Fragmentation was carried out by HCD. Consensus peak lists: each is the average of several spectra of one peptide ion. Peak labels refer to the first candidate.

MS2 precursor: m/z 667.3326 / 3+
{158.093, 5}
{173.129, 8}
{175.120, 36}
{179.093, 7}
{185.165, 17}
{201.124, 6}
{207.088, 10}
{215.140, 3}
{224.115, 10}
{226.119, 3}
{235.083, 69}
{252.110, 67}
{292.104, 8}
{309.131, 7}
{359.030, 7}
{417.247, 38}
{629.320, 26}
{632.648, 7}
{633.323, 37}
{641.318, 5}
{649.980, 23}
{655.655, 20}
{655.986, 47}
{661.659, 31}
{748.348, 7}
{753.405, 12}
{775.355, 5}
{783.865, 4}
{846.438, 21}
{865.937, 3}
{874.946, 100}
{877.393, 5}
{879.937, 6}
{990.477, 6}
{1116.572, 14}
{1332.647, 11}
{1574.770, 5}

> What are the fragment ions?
[(158.09, "y1-NH3"), (175.12, "y1"), (224.12, "a2"), (235.08, "b2-NH3"), (252.11, "b2"), (292.10, "b3-NH3"), (309.13, "b3"), (417.25, "y3"), (629.32, "y16^3"), (633.32, "y5"), (661.66, "precursor-NH3^3"), (748.35, "y6"), (753.41, "y12^2"), (783.87, "b14-NH3^2"), (846.44, "y14^2"), (865.94, "y15-H2O^2"), (874.95, "y15^2"), (877.39, "y7"), (990.48, "y8")]

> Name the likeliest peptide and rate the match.
  NHGGEFVLRIEDTDLER (99%)